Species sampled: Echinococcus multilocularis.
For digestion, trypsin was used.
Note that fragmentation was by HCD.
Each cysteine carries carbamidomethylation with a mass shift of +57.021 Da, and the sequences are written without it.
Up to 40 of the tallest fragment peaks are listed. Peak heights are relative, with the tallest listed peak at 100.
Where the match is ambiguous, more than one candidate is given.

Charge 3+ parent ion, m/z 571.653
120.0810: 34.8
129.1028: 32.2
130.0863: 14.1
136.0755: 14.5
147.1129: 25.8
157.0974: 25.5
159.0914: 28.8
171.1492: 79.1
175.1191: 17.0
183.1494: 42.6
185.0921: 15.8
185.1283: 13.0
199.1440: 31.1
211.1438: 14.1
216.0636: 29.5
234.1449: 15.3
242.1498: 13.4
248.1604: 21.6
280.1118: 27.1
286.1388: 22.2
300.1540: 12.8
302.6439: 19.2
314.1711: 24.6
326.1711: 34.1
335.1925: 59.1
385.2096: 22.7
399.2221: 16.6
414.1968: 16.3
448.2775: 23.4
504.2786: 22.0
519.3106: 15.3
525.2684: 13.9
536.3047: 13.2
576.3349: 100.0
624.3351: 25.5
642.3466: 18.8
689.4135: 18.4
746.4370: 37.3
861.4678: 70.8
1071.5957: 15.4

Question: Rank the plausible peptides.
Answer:
* VVDALGSPIDGLGAISTK 99%

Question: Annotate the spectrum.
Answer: y1-H2O 129.1028; y1-NH3 130.0863; y1 147.1129; int. SP-CO 157.0974; a2 171.1492; int. PI-CO 183.1494; int. SP 185.0921; int. AL 185.1283; b2 199.1440; int. PI 211.1438; int. ALG 242.1498; y2 248.1604; int. VDA 286.1388; int. DAL 300.1540; b3 314.1711; int. PID 326.1711; y3 335.1925; b4 385.2096; int. VDAL 399.2221; y4 448.2775; y5 519.3106; y11²⁺ 536.3047; y6 576.3349; b7-H2O 624.3351; b7 642.3466; y7 689.4135; y8 746.4370; y9 861.4678; y11 1071.5957

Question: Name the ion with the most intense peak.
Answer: The annotation at m/z 576.3349 is y6, which stands for the last 6 residues (GAISTK), charge 1+.

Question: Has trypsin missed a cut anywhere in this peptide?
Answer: Count: 0.

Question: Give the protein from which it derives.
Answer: ATP synthase subunit alpha (EmuJ_000720500, A0A068Y4E4), residues 143 to 160.